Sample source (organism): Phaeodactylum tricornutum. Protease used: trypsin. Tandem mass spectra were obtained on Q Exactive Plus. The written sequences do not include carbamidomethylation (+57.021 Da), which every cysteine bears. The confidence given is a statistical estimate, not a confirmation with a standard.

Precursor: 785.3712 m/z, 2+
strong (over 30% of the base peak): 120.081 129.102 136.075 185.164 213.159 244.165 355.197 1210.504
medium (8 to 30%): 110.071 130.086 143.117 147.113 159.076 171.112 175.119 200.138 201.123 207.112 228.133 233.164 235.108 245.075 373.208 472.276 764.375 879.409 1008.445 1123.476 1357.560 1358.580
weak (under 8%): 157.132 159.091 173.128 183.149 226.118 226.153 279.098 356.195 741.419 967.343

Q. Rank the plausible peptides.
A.
1) VLFSDEDEYVEPK	99%

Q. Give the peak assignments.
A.
- 120.081: immonium F
- 129.102: y1-18
- 130.086: y1-17
- 136.075: immonium Y
- 147.113: y1
- 185.164: a2
- 207.112: int(FS-28)
- 213.159: b2
- 226.153: y2-18
- 235.108: int(FS)
- 244.165: y2
- 245.075: int(DE)
- 355.197: y3-18
- 373.208: y3
- 472.276: y4
- 764.375: y6
- 879.409: y7
- 1008.445: y8
- 1123.476: y9
- 1210.504: y10
- 1357.560: y11

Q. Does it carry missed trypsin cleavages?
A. Zero.